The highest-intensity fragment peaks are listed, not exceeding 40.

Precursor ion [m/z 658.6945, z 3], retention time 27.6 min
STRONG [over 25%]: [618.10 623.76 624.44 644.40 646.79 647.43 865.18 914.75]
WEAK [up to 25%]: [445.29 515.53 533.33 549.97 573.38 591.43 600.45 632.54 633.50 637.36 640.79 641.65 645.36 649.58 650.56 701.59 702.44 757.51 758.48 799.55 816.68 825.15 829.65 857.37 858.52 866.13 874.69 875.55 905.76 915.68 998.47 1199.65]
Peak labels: y4 = 445.29, b11++ = 515.53, b12-H2O++ = 549.97, y5 = 573.38, y13++ = 637.36, y6 = 644.40, y6 iso1 = 645.36, b15++ = 701.59, y7 = 757.51, y17++ = 825.15, b17++ = 829.65, b9 = 857.37, y8 = 858.52, b18++ = 865.18, y18++ = 874.69, b19-H2O++ = 905.76, b19++ = 914.75
Best match: ILVAC(cam)GSGVATSTIAQQAVK - 0.99
Modifications: carbamidomethylation on C5
Chemical formula: C84H148N24O28S
Calculated mass: 1973.0616 Da
Precursor error: +0.1 ppm
Share of listed intensity explained: 41%
Bond coverage: 13 of 19
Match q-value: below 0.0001
Protein match: PTS galactitol transporter subunit IIB (B2M23_10940, A0AAC9QUY7)
Species: Eubacterium limosum
Measured neutral mass: 1973.062 Da

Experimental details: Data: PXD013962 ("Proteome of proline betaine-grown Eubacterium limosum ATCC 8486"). Sample organism: Eubacterium limosum. Sample conditions: strain: ATCC 8486; material: cells; medium: defined medium with 50 mM proline betaine; treatment: growth substrate proline betaine. Enzymatic digestion was performed using trypsin. Note that the instrument was Orbitrap Fusion. Fragment masses are of low resolution, good to about 0.5 m/z.